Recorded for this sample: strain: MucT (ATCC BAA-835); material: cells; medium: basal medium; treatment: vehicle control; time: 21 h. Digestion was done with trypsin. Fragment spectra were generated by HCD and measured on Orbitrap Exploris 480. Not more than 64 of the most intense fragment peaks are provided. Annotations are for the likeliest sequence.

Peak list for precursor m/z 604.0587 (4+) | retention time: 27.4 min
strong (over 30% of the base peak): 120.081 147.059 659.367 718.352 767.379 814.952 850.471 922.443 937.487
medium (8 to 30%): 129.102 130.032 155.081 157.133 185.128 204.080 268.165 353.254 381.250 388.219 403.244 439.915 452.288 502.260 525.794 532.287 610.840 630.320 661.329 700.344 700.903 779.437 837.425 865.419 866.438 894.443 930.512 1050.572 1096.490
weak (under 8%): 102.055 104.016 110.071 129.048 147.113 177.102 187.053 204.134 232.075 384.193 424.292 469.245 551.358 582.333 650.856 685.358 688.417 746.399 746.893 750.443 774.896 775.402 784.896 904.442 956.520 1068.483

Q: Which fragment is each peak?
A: 102.055 -> immonium E; 110.071 -> immonium H; 120.081 -> b(2)-NH3++; 129.102 -> y(1)-H2O; 147.113 -> y(1); 155.081 -> int(PG); 157.133 -> int(IA-CO); 185.128 -> int(IA); 204.080 -> int(GC(pam)-CO); 204.134 -> y(2); 232.075 -> int(GC(pam)); 268.165 -> int(PGL); 381.250 -> int(PGLI); 384.193 -> y(7)++; 388.219 -> y(4); 403.244 -> b(3); 439.915 -> y(13)+++; 452.288 -> int(PGLIA); 469.245 -> y(9)++; 502.260 -> y(5); 525.794 -> y(10)++; 532.287 -> b(4); 551.358 -> int(PGLIAV); 582.333 -> y(11)++; 610.840 -> y(12)++; 630.320 -> y(6); 650.856 -> y(13)-NH3++; 659.367 -> y(13)++; 661.329 -> b(5); 700.344 -> b(6)-H2O; 718.352 -> b(6); 746.399 -> y(14)++; 767.379 -> y(7); 774.896 -> y(15)++; 775.402 -> y(15)++ isotope; 837.425 -> a(7); 865.419 -> b(7); 866.438 -> y(8); 894.443 -> a(8); 922.443 -> b(8); 937.487 -> y(9); 1050.572 -> y(10); 1096.490 -> b(9)

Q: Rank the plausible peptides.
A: RVFEEGFGC(pam)PGLIAVHQNPSGK
Confidence in the match: 90%